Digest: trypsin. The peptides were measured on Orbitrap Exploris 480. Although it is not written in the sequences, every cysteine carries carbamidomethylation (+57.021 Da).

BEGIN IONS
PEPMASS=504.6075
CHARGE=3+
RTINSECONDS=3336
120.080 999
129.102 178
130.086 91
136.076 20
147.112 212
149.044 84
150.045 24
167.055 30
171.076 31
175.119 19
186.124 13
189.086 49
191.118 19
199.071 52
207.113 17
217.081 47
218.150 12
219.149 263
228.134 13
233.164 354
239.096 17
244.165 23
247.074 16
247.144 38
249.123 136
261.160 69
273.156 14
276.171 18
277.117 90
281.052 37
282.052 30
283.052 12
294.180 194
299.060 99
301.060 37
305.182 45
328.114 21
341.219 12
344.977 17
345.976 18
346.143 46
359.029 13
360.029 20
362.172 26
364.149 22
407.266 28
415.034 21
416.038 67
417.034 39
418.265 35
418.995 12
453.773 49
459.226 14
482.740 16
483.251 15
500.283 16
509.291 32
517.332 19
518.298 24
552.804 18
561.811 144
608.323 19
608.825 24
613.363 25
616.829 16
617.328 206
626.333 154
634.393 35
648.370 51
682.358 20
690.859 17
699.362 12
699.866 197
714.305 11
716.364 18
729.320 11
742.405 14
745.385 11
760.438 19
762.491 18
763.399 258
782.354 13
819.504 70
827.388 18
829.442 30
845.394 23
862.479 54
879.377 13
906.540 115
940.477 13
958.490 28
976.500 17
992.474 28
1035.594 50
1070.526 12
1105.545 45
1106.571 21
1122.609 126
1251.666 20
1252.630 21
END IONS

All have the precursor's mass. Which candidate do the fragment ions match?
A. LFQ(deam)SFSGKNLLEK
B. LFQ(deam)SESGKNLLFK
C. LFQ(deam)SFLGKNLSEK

Result: B, LFQ(deam)SESGKNLLFK. b and y ions matched: 9 for A, 18 for B and 9 for C.

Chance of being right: 0.99
Peak assignments: immonium F = 120.080; y1-H2O = 129.102; y1-NH3 = 130.086; y1 = 147.112; int GK = 186.124; int Q(deam)S-CO = 189.086; int Q(deam)S-H2O = 199.071; int Q(deam)S = 217.081; int NL = 228.134; a2 = 233.164; int FQ(deam)-CO = 249.123; b2 = 261.160; int SGK = 273.156; y2-H2O = 276.171; int FQ(deam) = 277.117; y2 = 294.180; int NLL = 341.219; int FQ(deam)S = 364.149; y3 = 407.266; y8^2+ = 453.773; b4-H2O = 459.226; y9-H2O^2+ = 509.291; y9^2+ = 518.298; y10-H2O^2+ = 552.804; y10^2+ = 561.811; y11-H2O^2+ = 617.328; y11^2+ = 626.333; y5 = 634.393; y12-H2O^2+ = 690.859; y12^2+ = 699.866; y6 = 762.491; y7 = 819.504; y8 = 906.540; b9 = 992.474; y9 = 1035.594; b10 = 1105.545; y10 = 1122.609; y11 = 1251.666